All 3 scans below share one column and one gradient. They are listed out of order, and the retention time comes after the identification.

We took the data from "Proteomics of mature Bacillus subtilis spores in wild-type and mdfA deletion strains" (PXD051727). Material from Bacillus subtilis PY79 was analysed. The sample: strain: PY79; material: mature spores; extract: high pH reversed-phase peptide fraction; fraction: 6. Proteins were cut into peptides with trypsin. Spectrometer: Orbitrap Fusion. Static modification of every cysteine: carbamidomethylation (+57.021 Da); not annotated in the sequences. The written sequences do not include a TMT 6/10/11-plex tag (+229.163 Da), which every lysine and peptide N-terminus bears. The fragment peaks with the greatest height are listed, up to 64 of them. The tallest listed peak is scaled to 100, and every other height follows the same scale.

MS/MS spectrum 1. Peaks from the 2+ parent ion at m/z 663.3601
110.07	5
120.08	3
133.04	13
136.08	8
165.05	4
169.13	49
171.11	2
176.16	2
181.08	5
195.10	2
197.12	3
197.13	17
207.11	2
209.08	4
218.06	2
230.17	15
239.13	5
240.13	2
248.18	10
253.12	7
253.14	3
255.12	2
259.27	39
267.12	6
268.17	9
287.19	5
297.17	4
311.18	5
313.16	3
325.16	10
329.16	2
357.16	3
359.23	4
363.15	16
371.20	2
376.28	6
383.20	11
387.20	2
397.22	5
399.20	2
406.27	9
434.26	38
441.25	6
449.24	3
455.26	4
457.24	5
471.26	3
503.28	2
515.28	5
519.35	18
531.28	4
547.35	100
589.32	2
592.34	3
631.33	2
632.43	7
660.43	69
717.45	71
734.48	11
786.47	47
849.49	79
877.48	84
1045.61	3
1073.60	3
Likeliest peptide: GFIIGCPVAY (confidence 99%)
Matched peaks: {"F immonium": 120.08, "C(cam) immonium": 133.04, "Y immonium": 136.08, "PV-CO internal": 169.13, "IG internal": 171.11, "PV internal": 197.13, "GC internal": 218.06, "intact tag": 230.17, "y2": 253.12, "PVA internal": 268.17, "b1": 287.19, "CPV internal": 357.16, "a2": 406.27, "b2": 434.26, "y4": 449.24, "a3": 519.35, "b3": 547.35, "a4": 632.43, "b4": 660.43, "b5": 717.45, "a6": 849.49, "b6": 877.48, "a8": 1045.61, "b8": 1073.60}
Retention time: 85.3 min

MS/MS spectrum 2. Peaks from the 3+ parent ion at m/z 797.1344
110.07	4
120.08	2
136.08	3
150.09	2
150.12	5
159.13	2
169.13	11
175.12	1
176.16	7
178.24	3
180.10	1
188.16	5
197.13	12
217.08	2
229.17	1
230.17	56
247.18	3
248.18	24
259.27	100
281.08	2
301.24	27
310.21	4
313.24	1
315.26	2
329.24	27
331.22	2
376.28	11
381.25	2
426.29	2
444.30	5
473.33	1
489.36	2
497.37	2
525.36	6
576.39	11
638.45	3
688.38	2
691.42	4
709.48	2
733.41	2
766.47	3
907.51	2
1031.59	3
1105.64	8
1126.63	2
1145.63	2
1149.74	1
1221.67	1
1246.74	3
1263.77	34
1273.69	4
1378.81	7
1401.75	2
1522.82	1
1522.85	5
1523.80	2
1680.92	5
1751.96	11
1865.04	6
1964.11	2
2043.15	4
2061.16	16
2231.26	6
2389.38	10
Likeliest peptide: VPVIAGTGSN[Deamidated]NTKDSIK (confidence 98%)
Matched peaks: {"intact tag": 230.17, "a1": 301.24, "PVI internal": 310.21, "b1": 329.24, "y1": 376.28, "PVIA internal": 381.25, "b2": 426.29, "y2": 489.36, "a3": 497.37, "b3": 525.36, "y3": 576.39, "b4": 638.45, "N[Deamidated]NTK internal": 688.38, "y4": 691.42, "b5": 709.48, "y9^2": 733.41, "b14^2": 907.51, "b10": 1126.63, "y7-NH3": 1246.74, "y7": 1263.77, "y8": 1378.81, "y10": 1522.85, "y12": 1680.92, "y13": 1751.96, "y14": 1865.04, "y15": 1964.11, "y16-H2O": 2043.15, "y16": 2061.16, "prec": 2389.38}
Retention time: 58.4 min

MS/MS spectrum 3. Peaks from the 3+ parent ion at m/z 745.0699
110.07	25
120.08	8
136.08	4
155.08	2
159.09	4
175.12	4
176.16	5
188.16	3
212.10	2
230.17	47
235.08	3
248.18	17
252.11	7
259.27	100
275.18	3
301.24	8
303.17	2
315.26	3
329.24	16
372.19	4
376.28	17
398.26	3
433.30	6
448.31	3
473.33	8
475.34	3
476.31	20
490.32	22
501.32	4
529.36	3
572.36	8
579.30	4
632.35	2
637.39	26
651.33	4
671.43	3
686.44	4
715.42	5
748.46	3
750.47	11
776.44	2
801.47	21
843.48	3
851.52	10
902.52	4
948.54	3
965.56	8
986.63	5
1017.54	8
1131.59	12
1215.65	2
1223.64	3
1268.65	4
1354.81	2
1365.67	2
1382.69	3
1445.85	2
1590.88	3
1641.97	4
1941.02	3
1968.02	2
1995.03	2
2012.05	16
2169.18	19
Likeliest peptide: VFPLDTN[Deamidated]NHNTLFGGK (confidence 95%); VFPLDTNN[Deamidated]HNTLFGGK (confidence 5%)
The site of the modification is ambiguous.
Matched peaks (best match): {"H immonium": 110.07, "F immonium": 120.08, "intact tag": 230.17, "NH internal": 252.11, "a1": 301.24, "b1": 329.24, "y1": 376.28, "y2": 433.30, "a2": 448.31, "b2": 476.31, "y3": 490.32, "y4": 637.39, "b4": 686.44, "y5": 750.47, "b5": 801.47, "y6": 851.52, "b6": 902.52, "y7-NH3": 948.54, "y7": 965.56, "b7": 1017.54, "b8": 1131.59, "b9": 1268.65, "b10-NH3": 1365.67, "b10": 1382.69}
Retention time: 81.4 min